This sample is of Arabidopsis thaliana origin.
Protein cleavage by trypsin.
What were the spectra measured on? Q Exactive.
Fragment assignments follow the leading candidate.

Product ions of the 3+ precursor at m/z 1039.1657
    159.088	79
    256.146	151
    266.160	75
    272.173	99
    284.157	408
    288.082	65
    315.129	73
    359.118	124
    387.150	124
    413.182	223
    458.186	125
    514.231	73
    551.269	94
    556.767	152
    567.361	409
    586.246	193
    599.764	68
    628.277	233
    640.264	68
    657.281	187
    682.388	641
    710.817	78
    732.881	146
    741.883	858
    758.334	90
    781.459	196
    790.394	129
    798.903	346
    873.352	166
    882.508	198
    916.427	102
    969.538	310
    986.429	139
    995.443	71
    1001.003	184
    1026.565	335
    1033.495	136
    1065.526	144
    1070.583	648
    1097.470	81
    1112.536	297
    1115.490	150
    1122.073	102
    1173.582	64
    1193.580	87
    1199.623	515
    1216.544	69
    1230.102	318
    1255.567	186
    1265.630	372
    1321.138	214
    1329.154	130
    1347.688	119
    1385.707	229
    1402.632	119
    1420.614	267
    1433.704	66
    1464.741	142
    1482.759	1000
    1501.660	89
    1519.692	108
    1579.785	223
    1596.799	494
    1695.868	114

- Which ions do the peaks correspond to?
  y(5) 567.36, y(6) +N[Deamidated] 682.39, y(7) +V 781.46, y(8) +T 882.51, y(9) +S 969.54, y(10) +T 1070.58, y(11) +E 1199.62, y(12) +W 1385.71, y(13) +P 1482.76, y(13)++ 741.88, y(14) +N 1596.80, y(14)++ 798.90, y(15) +V 1695.87, y(18)++ +TGF 1001.00, y(19)++ +E 1065.53, y(20)++ +L 1122.07, y(22)++ +TD 1230.10, y(23)++ +A 1265.63, b(4) 387.15, b(5) +A 458.19, b(6) +Q 586.25, b(7) +A 657.28, b(8) +T 758.33, b(9) +D 873.35, b(10) +L 986.43, b(11) +E 1115.49, b(12) +T 1216.54, b(14) +GF 1420.61, b(15) +V 1519.69, y(2)-H2O 266.16, y(13)-H2O 1464.74, y(13)-H2O++ 732.88, y(14)-NH3 1579.79, y(14)-NH3++ 790.39, y(24)-NH3++ 1321.14, b(7)-NH3 640.26, b(11)-H2O 1097.47, b(14)-H2O 1402.63, b(15)-H2O 1501.66, p-NH3+++ 1033.50, int(GDD) 288.08, int(DAQ) 315.13, int(GDDA) 359.12, int(PWE) 413.18, int(PWET) 514.23

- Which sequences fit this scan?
  VGDDAQATDLETGFVNPWETSTVN[Deamidated]GLIHK
Assignment confidence: almost certain

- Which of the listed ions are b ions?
  b4, b5, b6, b7, b8, b9, b10, b11, b12, b14 and b15.

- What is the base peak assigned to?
  The signal at m/z 1482.759 is annotated y(13): the last 13 residues (PWETSTVNGLIHK), charge 1+.

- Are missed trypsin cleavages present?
  No missed cleavages.

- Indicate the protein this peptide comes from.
  Mitotic checkpoint serine/threonine-protein kinase BUB1 (BUB1, F4IVI0), residues 151 to 179.